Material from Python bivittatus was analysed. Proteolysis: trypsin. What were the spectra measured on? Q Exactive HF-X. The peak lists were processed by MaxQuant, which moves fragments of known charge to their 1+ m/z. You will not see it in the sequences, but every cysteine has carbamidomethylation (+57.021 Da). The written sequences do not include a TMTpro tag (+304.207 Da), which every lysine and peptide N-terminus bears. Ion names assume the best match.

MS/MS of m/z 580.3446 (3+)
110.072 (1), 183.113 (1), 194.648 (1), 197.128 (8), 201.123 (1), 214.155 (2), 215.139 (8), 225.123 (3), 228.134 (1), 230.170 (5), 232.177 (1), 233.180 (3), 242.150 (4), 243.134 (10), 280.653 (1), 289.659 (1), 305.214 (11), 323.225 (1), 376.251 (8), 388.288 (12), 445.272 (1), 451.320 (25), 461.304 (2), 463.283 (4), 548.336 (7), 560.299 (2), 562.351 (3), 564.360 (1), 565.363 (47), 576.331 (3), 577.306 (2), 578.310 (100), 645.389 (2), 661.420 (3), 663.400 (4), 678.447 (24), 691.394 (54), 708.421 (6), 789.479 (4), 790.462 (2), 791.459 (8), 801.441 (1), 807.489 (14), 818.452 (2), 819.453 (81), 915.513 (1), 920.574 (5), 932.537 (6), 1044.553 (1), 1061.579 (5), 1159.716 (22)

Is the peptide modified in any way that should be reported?
No modification to report.

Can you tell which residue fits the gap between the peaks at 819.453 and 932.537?
Subtraction gives 113.084, which matches the residue mass of leucine or isoleucine (L/I) (113.084).

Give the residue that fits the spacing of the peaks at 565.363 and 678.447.
The gap amounts to 113.084; the matching residue is leucine or isoleucine (L/I) at residue mass 113.084.

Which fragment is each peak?
y1 451.320, y2 565.363, y3 678.447, y4 807.489, y5 920.574, b1 376.251, b2 463.283, b3 578.310, b4 691.394, b5 819.453, b6 932.537, b7 1061.579, y2-NH3 548.336, y3-NH3 661.420, y4-H2O 789.479, y4-NH3 790.462, b2-H2O 445.272, b3-H2O 560.299, b5-H2O 801.441, b6-NH3 915.513, b7-NH3 1044.553, a4 663.400, a5 791.459, int. LQ-CO 214.155, int. IE-CO 215.139, int. IE-H2O 225.123, int. LN 228.134, int. LQ 242.150, int. IE 243.134, cleaved tag 305.214

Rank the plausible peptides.
ASDLQIELNK (99%)

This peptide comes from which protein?
Branched-chain-amino-acid aminotransferase (LOC103063619, A0A9F2WG05), residues 24 to 33.

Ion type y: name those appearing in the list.
y1, y2, y3, y4 and y5.